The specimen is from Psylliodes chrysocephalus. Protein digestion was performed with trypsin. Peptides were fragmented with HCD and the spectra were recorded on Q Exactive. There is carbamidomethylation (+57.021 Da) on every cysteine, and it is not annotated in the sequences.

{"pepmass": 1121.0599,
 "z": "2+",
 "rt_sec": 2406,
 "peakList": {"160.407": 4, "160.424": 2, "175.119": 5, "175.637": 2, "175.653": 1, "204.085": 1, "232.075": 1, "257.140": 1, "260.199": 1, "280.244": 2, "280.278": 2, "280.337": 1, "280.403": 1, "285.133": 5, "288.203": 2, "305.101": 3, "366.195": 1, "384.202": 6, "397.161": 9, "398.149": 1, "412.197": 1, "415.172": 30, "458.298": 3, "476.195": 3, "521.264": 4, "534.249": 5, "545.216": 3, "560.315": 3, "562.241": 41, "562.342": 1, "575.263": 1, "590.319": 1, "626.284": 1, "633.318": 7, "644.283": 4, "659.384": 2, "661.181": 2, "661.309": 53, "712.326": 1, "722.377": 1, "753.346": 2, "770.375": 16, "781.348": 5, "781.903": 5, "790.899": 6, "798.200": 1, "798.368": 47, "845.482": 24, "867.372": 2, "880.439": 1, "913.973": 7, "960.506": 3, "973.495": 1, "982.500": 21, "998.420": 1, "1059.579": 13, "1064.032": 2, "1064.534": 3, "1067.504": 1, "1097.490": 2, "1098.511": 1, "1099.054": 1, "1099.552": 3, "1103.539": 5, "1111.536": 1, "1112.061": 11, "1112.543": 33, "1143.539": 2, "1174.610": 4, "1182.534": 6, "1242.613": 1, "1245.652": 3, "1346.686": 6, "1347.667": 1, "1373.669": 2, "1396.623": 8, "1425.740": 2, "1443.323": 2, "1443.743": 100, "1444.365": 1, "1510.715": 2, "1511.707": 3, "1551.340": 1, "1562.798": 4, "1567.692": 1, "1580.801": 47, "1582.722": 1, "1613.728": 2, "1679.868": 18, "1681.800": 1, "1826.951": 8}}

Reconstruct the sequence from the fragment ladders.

With m/z 1121.0599 and charge 2+, the precursor has a neutral mass of 2240.105 Da.

y series, read from the C-terminus, starting from water plus a proton (19.018):
y1 175.119: +156.101 = R
y2 288.203: +113.084 = L/I
y ion 560.315: +272.112 = a gap, not read here
y ion 659.384: +99.069 = V
y ion 845.482: +186.098 = a gap that fits W, or S + V (order open)
y ion 960.506: +115.024 = D
y ion 1059.579: +99.073 = V
y ion 1174.610: +115.031 = D
y ion 1245.652: +71.042 = A
y ion 1346.686: +101.034 = T
y ion 1443.743: +97.057 = P
y ion 1580.801: +137.058 = H
y ion 1679.868: +99.067 = V
y ion 1826.951: +147.083 = F
What remains between the final y ion and the whole peptide (MH+)? 414.16 = a gap, not read here

Starting from a proton (1.007), the b series reads from the N-terminus:
b ion 415.172: +414.165 = a gap, not read here
b ion 562.241: +147.069 = F
b ion 661.309: +99.068 = V
b ion 798.368: +137.059 = H
b ion 1067.504: +269.136 = a gap, not read here
b ion 1182.534: +115.030 = D
b ion 1396.623: +214.089 = a gap that fits D + V (order open)
b ion 1582.722: +186.099 = a gap that fits W, or S + V (order open)
b ion 1681.800: +99.078 = V

Combined: [414.165]FVHPTADVD[186.099]V[272.112]LR. These steps give only the mass of each gap. Read L as L or I.

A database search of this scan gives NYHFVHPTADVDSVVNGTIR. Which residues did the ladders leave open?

- NYH: calculated 414.165, observed 414.165
- SV: calculated 186.100, observed 186.099
- NGT: calculated 272.112, observed 272.112
The whole peptide comes to 2240.097 Da, against 2240.105 measured.

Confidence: firm
Peak assignments: 175.119 -> y1, 257.140 -> int HF-CO, 285.133 -> int HF, 288.203 -> y2, 384.202 -> int HFV, 397.161 -> b3-H2O, 398.149 -> b3-NH3, 415.172 -> b3, 521.264 -> int HFVH, 534.249 -> a4, 545.216 -> b4-NH3, 560.315 -> y5, 562.241 -> b4, 633.318 -> a5, 644.283 -> b5-NH3, 659.384 -> y6, 661.309 -> b5, 722.377 -> y14^2+, 770.375 -> a6, 781.348 -> b6-NH3, 781.903 -> y15-H2O^2+, 790.899 -> y15^2+, 798.368 -> b6, 845.482 -> y8, 913.973 -> y17^2+, 960.506 -> y9, 973.495 -> y18-H2O^2+, 982.500 -> y18^2+, 1059.579 -> y10, 1064.032 -> y19^2+, 1064.534 -> y19^2+ 13C, 1067.504 -> b9, 1112.543 -> p-NH3^2+, 1174.610 -> y11, 1182.534 -> b10, 1245.652 -> y12, 1346.686 -> y13, 1396.623 -> b12, 1425.740 -> y14-H2O, 1443.743 -> y14, 1562.798 -> y15-H2O, 1580.801 -> y15, 1582.722 -> b14, 1679.868 -> y16, 1681.800 -> b15, 1826.951 -> y17